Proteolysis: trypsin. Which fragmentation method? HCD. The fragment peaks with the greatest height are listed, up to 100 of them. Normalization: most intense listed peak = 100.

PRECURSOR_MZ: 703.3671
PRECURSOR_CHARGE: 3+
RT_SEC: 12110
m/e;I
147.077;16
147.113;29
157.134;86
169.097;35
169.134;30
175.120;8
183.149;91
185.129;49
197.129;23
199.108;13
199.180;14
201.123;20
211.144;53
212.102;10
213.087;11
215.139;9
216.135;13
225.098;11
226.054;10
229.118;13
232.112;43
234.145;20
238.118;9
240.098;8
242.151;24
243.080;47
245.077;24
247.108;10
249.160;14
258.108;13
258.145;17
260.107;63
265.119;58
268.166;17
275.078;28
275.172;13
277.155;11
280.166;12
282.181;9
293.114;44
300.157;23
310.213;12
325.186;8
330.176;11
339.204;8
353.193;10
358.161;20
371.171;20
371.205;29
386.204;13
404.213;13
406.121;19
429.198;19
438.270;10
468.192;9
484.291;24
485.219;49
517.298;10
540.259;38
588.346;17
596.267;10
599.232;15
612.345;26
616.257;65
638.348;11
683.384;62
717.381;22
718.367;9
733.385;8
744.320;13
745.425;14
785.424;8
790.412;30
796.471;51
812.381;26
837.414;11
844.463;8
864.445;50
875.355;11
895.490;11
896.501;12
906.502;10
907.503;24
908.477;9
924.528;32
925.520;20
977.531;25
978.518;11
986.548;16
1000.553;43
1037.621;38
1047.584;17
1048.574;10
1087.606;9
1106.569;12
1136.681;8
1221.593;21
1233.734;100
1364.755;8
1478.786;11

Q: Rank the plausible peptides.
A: VC(cam)PLC(cam)NMPVLQLAQLHSK (0.99)

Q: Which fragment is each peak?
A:
147.113: y1 +K
234.145: y2 +S
371.205: y3 +H
484.291: y4 +L
612.345: y5 +Q
683.384: y6 +A
796.471: y7 +L
924.528: y8 +Q
1037.621: y9 +L
1136.681: y10 +V
1233.734: y11 +P
260.107: b2 +VC(cam)
744.320: b6
875.355: b7 +M
216.135: y2-H2O
353.193: y3-H2O
907.503: y8-NH3
232.112: a2
310.213: internal PVL
406.121: internal C(cam)NM
438.270: internal PVLQ
485.219: internal PLC(cam)N
616.257: internal PLC(cam)NM

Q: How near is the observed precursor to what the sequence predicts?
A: The expected m/z is 703.3653, making the error +2.6 ppm.

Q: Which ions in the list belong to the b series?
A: b2, b6 and b7.